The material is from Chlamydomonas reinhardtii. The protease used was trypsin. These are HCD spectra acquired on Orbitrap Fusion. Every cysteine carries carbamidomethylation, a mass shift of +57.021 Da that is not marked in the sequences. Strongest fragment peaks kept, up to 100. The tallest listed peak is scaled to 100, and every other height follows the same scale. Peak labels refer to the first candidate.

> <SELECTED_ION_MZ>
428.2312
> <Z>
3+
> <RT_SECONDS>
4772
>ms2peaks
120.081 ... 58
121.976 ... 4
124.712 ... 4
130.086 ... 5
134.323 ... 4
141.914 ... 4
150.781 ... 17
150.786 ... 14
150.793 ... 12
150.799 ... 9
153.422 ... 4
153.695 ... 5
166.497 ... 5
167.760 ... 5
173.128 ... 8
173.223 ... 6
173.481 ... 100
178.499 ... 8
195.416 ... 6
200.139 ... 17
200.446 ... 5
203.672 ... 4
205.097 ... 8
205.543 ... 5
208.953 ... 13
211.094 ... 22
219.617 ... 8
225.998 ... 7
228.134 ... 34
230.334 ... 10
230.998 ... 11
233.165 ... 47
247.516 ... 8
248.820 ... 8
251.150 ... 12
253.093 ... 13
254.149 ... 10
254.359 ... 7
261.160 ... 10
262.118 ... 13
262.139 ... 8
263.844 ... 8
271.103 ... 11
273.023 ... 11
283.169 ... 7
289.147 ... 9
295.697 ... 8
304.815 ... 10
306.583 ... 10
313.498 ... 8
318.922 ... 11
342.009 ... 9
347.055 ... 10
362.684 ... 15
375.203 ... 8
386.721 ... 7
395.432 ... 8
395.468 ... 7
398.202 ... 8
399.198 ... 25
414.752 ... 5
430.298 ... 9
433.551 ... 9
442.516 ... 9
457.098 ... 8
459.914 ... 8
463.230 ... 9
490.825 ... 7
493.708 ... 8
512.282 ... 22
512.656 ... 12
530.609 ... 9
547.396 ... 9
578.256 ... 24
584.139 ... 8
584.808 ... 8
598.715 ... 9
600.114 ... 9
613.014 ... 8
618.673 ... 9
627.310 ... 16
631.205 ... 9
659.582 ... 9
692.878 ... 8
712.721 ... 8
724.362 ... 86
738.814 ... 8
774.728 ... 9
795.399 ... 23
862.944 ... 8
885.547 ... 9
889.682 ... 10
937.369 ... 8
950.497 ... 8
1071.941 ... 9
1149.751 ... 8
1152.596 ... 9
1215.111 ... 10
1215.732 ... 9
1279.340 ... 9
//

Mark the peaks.
| m/z | ion |
|---|---|
| 262.14 | y2 |
| 399.20 | y3 |
| 512.28 | y4 |
| 627.31 | y5 |
| 724.36 | y6 |
| 362.68 | y6²⁺ |
| 795.40 | y7 |
| 398.20 | y7²⁺ |
| 261.16 | b2 |
| 375.20 | b4 |
| 130.09 | y1-NH3 |
| 233.17 | a2 |
| 228.13 | int. GGL |
| 262.12 | int. FGG |
| 463.23 | int. PDLH |
| 578.26 | int. PDLHD |
| 120.08 | imm. F |

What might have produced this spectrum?
LFGGLAPDLHDK
Estimated confidence: 99%

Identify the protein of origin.
Folate gamma-glutamyl hydrolase (CHLRE_07g315050v5, A0A2K3DIM0), residues 165 to 176.

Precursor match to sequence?
Expected m/z 428.2312; deviation 0.0 ppm.

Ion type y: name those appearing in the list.
y2, y3, y4, y5, y6 and y7.